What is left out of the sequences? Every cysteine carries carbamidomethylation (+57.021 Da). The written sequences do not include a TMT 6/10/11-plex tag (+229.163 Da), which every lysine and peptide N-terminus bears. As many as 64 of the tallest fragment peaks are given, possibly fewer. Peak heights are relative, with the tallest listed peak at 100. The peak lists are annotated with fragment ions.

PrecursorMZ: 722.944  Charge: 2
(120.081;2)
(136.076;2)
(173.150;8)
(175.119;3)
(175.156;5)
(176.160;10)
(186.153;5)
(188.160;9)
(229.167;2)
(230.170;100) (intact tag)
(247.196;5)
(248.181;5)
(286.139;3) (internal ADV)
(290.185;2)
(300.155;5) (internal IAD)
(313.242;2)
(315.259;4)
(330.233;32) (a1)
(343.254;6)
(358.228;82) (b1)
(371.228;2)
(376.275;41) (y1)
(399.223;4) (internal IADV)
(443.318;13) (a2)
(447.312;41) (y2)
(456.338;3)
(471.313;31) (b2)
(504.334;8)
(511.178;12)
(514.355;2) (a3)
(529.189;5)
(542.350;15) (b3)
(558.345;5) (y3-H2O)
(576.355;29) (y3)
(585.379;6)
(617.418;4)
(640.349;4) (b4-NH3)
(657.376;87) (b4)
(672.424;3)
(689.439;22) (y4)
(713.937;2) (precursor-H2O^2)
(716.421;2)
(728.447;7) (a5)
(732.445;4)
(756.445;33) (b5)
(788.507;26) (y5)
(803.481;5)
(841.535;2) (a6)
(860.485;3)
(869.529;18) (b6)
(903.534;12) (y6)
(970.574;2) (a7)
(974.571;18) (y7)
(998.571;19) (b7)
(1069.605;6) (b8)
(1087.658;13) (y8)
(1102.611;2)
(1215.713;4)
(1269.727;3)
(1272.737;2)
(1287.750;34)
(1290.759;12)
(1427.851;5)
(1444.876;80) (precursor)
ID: QIADVIEAK
Conf.: near certain
Runners-up: none found
Modifications: only the fixed ones
Monoisotopic mass: 1443.8703 Da
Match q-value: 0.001
Measured neutral mass: 1443.873 Da
Residues the ladder does not order: none

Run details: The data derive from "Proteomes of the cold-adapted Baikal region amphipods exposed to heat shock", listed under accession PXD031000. Experimental condition: organism: Eulimnogammarus cyaneus; material: whole body; mixed conditions: heat shock (24.6 °C, 24 h), control 6 °C before and after exposition, pooled reference. Proteolytic enzyme: trypsin. The mass spectrometer used for acquisition was Q Exactive. The software merged each recognised isotope cluster into one peak at charge 1.